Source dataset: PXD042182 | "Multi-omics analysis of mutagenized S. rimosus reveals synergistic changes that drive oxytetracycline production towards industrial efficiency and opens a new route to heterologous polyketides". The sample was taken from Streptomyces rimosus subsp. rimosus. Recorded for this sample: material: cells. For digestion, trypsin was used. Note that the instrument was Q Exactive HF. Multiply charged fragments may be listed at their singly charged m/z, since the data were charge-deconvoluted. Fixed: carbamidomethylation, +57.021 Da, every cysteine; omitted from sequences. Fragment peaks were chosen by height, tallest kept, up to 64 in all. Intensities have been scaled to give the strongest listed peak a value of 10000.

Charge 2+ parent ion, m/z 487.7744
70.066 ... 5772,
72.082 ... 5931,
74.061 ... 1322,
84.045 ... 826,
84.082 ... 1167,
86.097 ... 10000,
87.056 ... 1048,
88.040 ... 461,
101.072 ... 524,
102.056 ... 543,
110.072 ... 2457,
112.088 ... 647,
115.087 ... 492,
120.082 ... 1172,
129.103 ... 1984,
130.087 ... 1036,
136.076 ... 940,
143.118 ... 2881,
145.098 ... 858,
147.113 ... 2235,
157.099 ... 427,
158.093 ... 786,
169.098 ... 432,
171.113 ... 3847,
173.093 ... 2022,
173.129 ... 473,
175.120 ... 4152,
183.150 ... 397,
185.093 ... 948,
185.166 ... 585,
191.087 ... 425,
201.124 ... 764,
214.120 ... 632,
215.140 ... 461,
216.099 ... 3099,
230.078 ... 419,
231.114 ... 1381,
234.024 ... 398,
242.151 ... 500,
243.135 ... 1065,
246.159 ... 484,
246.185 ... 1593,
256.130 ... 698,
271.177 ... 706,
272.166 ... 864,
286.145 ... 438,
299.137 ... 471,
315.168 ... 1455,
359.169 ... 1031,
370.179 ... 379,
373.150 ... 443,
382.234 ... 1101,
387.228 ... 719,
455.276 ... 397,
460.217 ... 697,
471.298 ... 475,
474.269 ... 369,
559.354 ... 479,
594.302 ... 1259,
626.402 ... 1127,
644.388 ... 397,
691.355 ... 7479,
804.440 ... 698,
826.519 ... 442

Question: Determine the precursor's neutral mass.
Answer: That works out to 973.534 Da: (m/z − 1.00728) × 2.

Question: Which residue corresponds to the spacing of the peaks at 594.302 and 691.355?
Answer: The spacing comes out at 97.053. That corresponds to proline (P), residue mass 97.053.

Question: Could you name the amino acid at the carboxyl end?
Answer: Arginine, i.e. R.

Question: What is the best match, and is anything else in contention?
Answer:
- AVLPSNFAR, 98%

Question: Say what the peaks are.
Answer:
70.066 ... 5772 immonium P,
72.082 ... 5931 immonium V,
74.061 ... 1322 n/a,
84.045 ... 826 n/a,
84.082 ... 1167 n/a,
86.097 ... 10000 immonium L/I,
87.056 ... 1048 immonium N,
88.040 ... 461 n/a,
101.072 ... 524 n/a,
102.056 ... 543 n/a,
110.072 ... 2457 n/a,
112.088 ... 647 immonium R-NH3,
115.087 ... 492 n/a,
120.082 ... 1172 immonium F,
129.103 ... 1984 n/a,
130.087 ... 1036 n/a,
136.076 ... 940 n/a,
143.118 ... 2881 a2,
145.098 ... 858 n/a,
147.113 ... 2235 n/a,
157.099 ... 427 internal PS-CO,
158.093 ... 786 y1-NH3,
169.098 ... 432 n/a,
171.113 ... 3847 b2,
173.093 ... 2022 n/a,
173.129 ... 473 n/a,
175.120 ... 4152 y1,
183.150 ... 397 n/a,
185.093 ... 948 internal PS,
185.166 ... 585 n/a,
191.087 ... 425 n/a,
201.124 ... 764 n/a,
214.120 ... 632 n/a,
215.140 ... 461 n/a,
216.099 ... 3099 n/a,
230.078 ... 419 n/a,
231.114 ... 1381 n/a,
234.024 ... 398 n/a,
242.151 ... 500 n/a,
243.135 ... 1065 n/a,
246.159 ... 484 y2,
246.185 ... 1593 n/a,
256.130 ... 698 n/a,
271.177 ... 706 n/a,
272.166 ... 864 n/a,
286.145 ... 438 n/a,
299.137 ... 471 internal PSN,
315.168 ... 1455 n/a,
359.169 ... 1031 n/a,
370.179 ... 379 n/a,
373.150 ... 443 n/a,
382.234 ... 1101 n/a,
387.228 ... 719 n/a,
455.276 ... 397 n/a,
460.217 ... 697 n/a,
471.298 ... 475 n/a,
474.269 ... 369 n/a,
559.354 ... 479 n/a,
594.302 ... 1259 y5,
626.402 ... 1127 n/a,
644.388 ... 397 n/a,
691.355 ... 7479 y6,
804.440 ... 698 y7,
826.519 ... 442 n/a